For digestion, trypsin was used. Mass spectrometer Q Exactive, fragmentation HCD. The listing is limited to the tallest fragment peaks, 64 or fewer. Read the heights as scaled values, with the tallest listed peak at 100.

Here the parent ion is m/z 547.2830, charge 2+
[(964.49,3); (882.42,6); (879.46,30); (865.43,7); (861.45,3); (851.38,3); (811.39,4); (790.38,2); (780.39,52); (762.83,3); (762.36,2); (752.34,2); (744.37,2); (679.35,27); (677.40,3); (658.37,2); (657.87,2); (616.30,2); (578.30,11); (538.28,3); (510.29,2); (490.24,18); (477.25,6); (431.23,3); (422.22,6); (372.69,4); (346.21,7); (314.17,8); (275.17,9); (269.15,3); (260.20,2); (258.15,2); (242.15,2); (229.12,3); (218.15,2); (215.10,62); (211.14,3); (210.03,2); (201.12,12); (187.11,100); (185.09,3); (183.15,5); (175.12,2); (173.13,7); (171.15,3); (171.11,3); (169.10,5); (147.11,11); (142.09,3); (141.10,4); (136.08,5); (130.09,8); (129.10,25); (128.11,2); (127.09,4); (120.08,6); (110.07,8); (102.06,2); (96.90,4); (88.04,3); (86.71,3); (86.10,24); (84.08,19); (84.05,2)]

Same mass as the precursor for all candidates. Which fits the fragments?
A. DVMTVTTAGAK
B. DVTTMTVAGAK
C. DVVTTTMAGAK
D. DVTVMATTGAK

Answer: C
Tally of matched b and y ions: 6 for A, 6 for B, 11 for C and 6 for D.

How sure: 99%
Assigned peaks: y1 at 147.11 | y2 at 218.15 | y3 at 275.17 | y4 at 346.21 | y5 at 477.25 | y6 at 578.30 | y7 at 679.35 | y8 at 780.39 | y9 at 879.46 | b2 at 215.10 | b3 at 314.17 | y1-18 at 129.10 | y1-17 at 130.09 | y2-17 at 201.12 | y3-17 at 258.15 | y9-18 at 861.45 | y9-18(2+) at 431.23 | a1 at 88.04 | a2 at 187.11 | p-18(2+) at 538.28 | immonium K-17 at 84.08